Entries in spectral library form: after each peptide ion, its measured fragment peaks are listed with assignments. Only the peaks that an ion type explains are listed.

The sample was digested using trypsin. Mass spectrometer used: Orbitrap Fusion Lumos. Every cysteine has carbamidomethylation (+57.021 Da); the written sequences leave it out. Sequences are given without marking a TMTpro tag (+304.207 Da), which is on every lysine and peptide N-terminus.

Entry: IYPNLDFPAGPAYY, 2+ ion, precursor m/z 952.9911
"136.075","148" <Imm-Y>
"226.118","364" <internal PAG>
"332.159","118" <internal PAY>
"345.144","337" <y2>
"394.209","308" <internal PAGPA>
"418.298","684" <b1>
"440.214","122" <internal PNLD>
"570.256","172" <y5>
"581.362","1000" <b2>
"738.345","235" <y7>
"792.460","349" <b4>
"905.547","154" <b5>
"1020.563","697" <b6>
"1167.639","414" <b7>
Reliability: confident, 99%

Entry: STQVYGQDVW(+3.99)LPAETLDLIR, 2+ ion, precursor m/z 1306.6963
"175.118","162" <y1>
"305.214","125" <tag ion>
"392.245","459" <b1>
"401.286","922" <y3>
"493.295","185" <b2>
"593.355","235" <a3>
"621.349","957" <b3>
"627.294","150" <internal PAETLD>
"692.424","323" <a4>
"720.418","1000" <b4>
"730.445","379" <y6>
"855.491","191" <a5>
"883.487","501" <b5>
"940.501","235" <b6>
"1027.576","955" <y9>
"1140.659","260" <y10>
"1183.591","549" <b8>
"1282.653","131" <b9>
"1298.196","231" <parent-NH3++>
"1313.711","244" <y11-NH3>
"1330.730","258" <y11>
"1429.808","320" <y12>
"1472.724","367" <b10>
"1544.830","218" <y13>
"1585.811","180" <b11>
"1729.912","263" <y15>
"1730.913","329" <y15 iso1>
"1892.980","173" <y16>
Reliability: probable, 90%

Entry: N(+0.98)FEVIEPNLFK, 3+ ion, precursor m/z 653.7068
"120.081","1000" <Imm-F>
"305.214","143" <tag ion>
"325.187","145" <internal PNL>
"420.242","393" <b1>
"451.320","795" <y1>
"461.787","89" <y5++>
"567.309","147" <b2>
"598.388","675" <y2>
"696.352","619" <b3>
"711.470","265" <y3>
"767.427","68" <a4>
"795.420","745" <b4>
"808.488","61" <y4-NH3>
"825.517","112" <y4>
"908.505","256" <b5>
"922.567","216" <y5>
"1037.547","340" <b6>
Reliability: confident, 99%